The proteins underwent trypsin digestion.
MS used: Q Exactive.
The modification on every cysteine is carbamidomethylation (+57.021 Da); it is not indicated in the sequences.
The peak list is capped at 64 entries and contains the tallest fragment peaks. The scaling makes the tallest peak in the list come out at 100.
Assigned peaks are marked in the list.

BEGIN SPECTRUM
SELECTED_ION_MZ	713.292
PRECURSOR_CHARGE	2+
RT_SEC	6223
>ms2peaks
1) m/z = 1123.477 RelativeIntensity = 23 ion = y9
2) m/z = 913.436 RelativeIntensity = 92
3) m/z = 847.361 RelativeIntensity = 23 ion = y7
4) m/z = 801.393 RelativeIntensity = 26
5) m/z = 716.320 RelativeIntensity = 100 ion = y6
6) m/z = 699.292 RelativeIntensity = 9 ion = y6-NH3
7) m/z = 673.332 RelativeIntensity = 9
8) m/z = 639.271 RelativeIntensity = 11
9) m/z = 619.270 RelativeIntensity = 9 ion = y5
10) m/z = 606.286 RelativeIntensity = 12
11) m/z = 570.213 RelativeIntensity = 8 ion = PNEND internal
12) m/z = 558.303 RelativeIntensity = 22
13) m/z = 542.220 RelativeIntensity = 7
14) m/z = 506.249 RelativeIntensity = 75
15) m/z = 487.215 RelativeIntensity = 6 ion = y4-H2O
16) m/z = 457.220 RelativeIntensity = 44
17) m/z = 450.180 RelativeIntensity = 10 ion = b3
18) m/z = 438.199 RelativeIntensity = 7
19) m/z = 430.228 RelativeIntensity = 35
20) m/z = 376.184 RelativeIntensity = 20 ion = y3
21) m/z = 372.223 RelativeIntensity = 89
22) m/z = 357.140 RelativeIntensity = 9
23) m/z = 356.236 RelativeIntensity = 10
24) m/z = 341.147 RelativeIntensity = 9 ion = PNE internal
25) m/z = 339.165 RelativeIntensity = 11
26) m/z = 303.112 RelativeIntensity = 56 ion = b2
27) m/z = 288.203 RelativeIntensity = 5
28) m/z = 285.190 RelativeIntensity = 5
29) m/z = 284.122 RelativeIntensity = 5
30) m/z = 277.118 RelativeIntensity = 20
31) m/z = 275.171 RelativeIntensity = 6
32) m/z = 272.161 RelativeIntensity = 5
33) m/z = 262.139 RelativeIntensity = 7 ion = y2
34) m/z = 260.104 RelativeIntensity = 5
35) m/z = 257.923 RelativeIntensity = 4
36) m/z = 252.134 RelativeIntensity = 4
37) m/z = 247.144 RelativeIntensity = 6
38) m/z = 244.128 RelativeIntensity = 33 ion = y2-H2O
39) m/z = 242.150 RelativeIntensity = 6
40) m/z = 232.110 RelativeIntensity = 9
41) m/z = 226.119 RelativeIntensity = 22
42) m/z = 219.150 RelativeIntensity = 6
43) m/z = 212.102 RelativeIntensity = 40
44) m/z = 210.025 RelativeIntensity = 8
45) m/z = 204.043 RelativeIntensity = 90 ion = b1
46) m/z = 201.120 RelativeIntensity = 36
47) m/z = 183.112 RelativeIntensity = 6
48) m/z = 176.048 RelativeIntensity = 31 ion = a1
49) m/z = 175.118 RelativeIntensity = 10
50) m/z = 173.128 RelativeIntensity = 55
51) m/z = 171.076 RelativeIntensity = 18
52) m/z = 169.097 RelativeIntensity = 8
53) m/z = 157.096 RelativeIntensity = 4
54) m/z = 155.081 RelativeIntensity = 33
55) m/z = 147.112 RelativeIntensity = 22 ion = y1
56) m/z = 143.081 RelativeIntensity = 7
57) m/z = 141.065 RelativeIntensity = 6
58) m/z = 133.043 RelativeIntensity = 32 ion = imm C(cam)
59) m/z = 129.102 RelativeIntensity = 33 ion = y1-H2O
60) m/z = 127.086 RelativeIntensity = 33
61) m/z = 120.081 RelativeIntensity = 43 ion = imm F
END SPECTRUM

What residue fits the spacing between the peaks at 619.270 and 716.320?
That is a gap of 97.050, so it matches proline (P) (residue mass 97.053).

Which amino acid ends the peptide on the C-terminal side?
Lysine, written K.

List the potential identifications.
[Carbamyl]-CVFEMPNENDK
How sure: 90%

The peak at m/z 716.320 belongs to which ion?
The annotation at m/z 716.320 is y6, which stands for the last 6 residues (PNENDK), charge 1+.